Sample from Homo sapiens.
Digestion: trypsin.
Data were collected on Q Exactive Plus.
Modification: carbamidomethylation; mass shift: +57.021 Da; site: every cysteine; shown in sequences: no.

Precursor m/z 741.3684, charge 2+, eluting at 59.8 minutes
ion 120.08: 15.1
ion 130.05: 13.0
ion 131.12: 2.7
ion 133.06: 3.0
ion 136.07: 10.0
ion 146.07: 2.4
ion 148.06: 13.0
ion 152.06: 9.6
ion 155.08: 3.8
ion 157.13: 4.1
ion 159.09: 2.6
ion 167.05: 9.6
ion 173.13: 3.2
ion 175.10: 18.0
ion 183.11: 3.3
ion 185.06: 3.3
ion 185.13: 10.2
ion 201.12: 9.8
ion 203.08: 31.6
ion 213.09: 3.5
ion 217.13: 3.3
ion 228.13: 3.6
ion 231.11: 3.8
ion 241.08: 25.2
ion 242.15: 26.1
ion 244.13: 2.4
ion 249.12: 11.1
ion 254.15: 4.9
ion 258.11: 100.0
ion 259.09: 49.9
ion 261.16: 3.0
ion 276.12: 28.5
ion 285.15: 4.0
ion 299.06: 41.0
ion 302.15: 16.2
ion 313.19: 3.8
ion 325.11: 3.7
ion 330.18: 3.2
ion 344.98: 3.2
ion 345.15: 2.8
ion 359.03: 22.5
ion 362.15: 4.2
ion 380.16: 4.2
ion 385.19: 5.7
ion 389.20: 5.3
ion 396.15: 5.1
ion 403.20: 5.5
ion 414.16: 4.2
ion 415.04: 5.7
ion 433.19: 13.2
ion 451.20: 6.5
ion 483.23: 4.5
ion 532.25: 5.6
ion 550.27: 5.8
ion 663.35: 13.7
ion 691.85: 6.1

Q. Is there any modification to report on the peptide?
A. No, none to report.

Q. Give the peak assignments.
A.
148.06,y(1)
276.12,y(2)
389.20,y(3)
203.08,b(2)
302.15,b(3)
403.20,b(4)
550.27,b(5)
663.35,b(6)
130.05,y(1)-H2O
258.11,y(2)-H2O
259.09,y(2)-NH3
385.19,b(4)-H2O
532.25,b(5)-H2O
157.13,internal-AI-CO
173.13,internal-VT-CO
183.11,internal-VT-H2O
185.13,internal-AI
201.12,internal-VT
231.11,internal-TF-H2O
242.15,internal-IQ
249.12,internal-TF
261.16,internal-FI
285.15,internal-IGN
313.19,internal-AIQ
120.08,F immonium

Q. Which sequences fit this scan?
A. MAVTFIGNSTAIQE
Posterior probability: 99%

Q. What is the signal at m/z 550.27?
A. The ion at m/z 550.27 is b(5), corresponding to the first 5 residues (MAVTF), charge 1+.

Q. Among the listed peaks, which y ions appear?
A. y1, y2 and y3.

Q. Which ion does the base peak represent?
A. The identity of the m/z 258.11 peak is y(2)-H2O: the last 2 residues (QE), charge 1+ after loss of water.

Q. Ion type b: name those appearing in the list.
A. b2, b3, b4, b5 and b6.